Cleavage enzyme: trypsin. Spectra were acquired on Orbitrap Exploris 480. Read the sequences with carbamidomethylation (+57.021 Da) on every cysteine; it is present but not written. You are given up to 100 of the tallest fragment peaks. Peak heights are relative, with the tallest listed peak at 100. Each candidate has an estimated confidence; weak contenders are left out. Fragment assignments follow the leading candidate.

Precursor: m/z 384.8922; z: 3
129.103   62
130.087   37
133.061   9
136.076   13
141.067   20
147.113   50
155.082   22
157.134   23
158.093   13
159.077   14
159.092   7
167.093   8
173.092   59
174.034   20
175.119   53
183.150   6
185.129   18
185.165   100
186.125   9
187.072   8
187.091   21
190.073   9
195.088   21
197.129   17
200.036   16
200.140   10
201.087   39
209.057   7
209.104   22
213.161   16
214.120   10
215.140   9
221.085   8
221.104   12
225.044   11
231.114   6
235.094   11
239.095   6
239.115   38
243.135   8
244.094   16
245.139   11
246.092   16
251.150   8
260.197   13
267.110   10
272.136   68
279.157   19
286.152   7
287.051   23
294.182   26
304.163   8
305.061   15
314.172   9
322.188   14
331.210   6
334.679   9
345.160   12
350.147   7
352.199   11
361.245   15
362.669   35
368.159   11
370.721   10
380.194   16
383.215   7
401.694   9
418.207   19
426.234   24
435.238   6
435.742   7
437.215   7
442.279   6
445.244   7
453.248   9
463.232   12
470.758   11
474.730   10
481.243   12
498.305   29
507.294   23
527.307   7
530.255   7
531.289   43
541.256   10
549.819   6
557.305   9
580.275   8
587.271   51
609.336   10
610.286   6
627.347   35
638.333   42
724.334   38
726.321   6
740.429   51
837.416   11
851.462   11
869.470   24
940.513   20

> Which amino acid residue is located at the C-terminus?
That is lysine (K).

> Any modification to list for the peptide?
No, nothing to report.

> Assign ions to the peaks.
mz,ion
129.10,y1-H2O
130.09,y1-NH3
147.11,y1
185.17,a2
213.16,b2
260.20,y2
314.17,y5^2
350.15,int(EHT-H2O)
352.20,int(HTL)
361.25,y3
368.16,int(EHT)
370.72,y6^2
380.19,int(IEH)
426.23,y7-H2O^2
435.24,y7^2
470.76,y8^2
481.24,int(IEHT)
498.31,y4
527.31,y9^2
609.34,y5-H2O
627.35,y5
740.43,y6
851.46,y7-H2O
869.47,y7
940.51,y8

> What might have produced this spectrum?
1. VIAEIEHTLK [99%]

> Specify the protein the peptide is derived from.
H(+)-exporting diphosphatase (CHLRE_09g394436v5, A8J0B0), residues 335 to 344; number of other genes with the same peptide: 1.